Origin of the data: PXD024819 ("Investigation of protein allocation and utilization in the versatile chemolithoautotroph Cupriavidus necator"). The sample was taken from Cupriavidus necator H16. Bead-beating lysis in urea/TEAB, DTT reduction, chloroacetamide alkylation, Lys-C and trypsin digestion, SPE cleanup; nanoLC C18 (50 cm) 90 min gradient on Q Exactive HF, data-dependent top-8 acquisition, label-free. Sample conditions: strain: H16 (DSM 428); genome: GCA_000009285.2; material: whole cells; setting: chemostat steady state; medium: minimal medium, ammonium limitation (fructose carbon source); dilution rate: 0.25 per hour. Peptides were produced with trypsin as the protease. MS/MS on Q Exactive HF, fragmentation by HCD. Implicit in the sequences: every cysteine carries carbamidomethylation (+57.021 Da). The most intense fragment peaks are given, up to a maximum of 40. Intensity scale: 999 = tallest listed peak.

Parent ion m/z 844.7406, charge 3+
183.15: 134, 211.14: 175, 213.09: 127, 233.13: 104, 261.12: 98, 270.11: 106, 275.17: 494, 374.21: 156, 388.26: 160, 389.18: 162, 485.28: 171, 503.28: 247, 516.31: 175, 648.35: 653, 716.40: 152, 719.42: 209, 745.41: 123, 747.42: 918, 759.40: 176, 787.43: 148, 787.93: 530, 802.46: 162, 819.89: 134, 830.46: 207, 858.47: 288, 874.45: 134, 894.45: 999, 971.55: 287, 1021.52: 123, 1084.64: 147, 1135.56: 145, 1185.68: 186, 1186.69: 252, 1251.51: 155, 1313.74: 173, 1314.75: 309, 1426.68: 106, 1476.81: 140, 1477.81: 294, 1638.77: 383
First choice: RLSGAYVM[Oxidation]PDGSFNFEEIDIKQ, 0.99
Calculated monoisotopic mass: 2531.2002 Da | Backbone bonds with an ion: 12 of 21 | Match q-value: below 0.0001 | Residues whose order the peaks leave open: R1-A5, P9-D10, G11-F13, E17-I18, K21-Q22
Peaks accounted for:
183.15: 134 = ?, 211.14: 175 = ?, 213.09: 127 = int. PD, 233.13: 104 = ?, 261.12: 98 = ?, 270.11: 106 = int. PDG, 275.17: 494 = y2+, 374.21: 156 = b7++, 388.26: 160 = y3+, 389.18: 162 = ?, 485.28: 171 = b5+, 503.28: 247 = y4+, 516.31: 175 = ?, 648.35: 653 = b6+, 716.40: 152 = ?, 719.42: 209 = a7+, 745.41: 123 = y6+, 747.42: 918 = b7+, 759.40: 176 = ?, 787.43: 148 = ?, 787.93: 530 = ?, 802.46: 162 = ?, 819.89: 134 = y14++, 830.46: 207 = b8-CH4SO+, 858.47: 288 = ?, 874.45: 134 = y7+, 894.45: 999 = b8+, 971.55: 287 = ?, 1021.52: 123 = y8+, 1084.64: 147 = ?, 1135.56: 145 = y9+, 1185.68: 186 = ?, 1186.69: 252 = ?, 1251.51: 155 = ?, 1313.74: 173 = ?, 1314.75: 309 = ?, 1426.68: 106 = y12+, 1476.81: 140 = ?, 1477.81: 294 = ?, 1638.77: 383 = y14+
Looks chimeric with: IPYGATLLVQDGQAIK, 2+, precursor 843.97. Ions: b2+ 211.14, y5+ 516.31, b7+ 716.40, y7+ 759.40, y8+ 858.47, y9+ 971.55, y10+ 1084.64, y11+ 1185.68, y13+ 1313.74, y14+ 1476.81